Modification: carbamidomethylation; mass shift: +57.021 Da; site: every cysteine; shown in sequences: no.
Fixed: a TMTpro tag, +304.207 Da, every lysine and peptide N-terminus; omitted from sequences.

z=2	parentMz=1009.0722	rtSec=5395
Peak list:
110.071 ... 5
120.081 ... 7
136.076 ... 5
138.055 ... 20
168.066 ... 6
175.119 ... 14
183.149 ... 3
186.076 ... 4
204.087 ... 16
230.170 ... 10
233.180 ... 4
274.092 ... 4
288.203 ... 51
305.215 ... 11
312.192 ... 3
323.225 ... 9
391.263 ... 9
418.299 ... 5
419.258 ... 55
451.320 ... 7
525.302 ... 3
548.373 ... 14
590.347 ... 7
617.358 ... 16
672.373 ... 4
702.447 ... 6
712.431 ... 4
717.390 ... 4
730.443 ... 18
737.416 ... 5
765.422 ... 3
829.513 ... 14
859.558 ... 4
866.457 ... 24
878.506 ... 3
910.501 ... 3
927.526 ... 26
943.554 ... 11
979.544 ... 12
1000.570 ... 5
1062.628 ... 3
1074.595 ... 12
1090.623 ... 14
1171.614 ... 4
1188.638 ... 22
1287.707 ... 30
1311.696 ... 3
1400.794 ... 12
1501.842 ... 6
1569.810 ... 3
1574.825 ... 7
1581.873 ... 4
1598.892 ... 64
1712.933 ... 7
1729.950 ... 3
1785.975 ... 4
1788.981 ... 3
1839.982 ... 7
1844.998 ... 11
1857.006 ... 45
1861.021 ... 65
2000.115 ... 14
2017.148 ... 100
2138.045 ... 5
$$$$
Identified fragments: 120.081 imm. F, 175.119 y1, 288.203 y2, 305.215 tag ion, 312.192 internal-PTI, 391.263 a1, 419.258 b1, 525.302 internal-PTIVN, 617.358 b3, 672.373 internal-PTIVNF, 702.447 a4, 712.431 b4-H2O, 717.390 y6, 730.443 b4, 829.513 b5, 910.501 y8-NH3, 927.526 y8, 943.554 b6, 1000.570 prec-NH3^2+, 1062.628 a7, 1074.595 y9, 1090.623 b7, 1171.614 y10-NH3, 1188.638 y10, 1287.707 y11, 1400.794 y12, 1501.842 y13, 1581.873 y14-NH3, 1598.892 y14, 1712.933 b13-NH3, 1729.950 b13, 2017.148 prec
First choice: NPTIVNFPITNVDLR
Confidence in the match: 99%
Close rivals: none
Modified residues: only the fixed ones | Elemental formula: C85[13C]7H150N22[15N]2O26 | Calculated mass: 2016.1329 Da | Error: -1.5 ppm | Bonds covered: 10 of 14 | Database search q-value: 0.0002 | Protein match: Ubiquitin carboxyl-terminal hydrolase 39 (Usp39, A6IAA2) | Protein's organism: Rattus norvegicus | Neutral mass: 2016.130 Da | Stretches of unproven order: P8-I9, T10-D13

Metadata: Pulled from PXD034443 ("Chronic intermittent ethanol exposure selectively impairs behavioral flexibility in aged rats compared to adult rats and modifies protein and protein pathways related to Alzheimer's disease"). Sample source (organism): Rattus norvegicus. The sample: material: hippocampus; time: young adult (8 weeks old at start); tmt mix: ethanol gavage and water gavage rats; fraction: 10. Digestion was done with trypsin. Instrument = Q Exactive HF.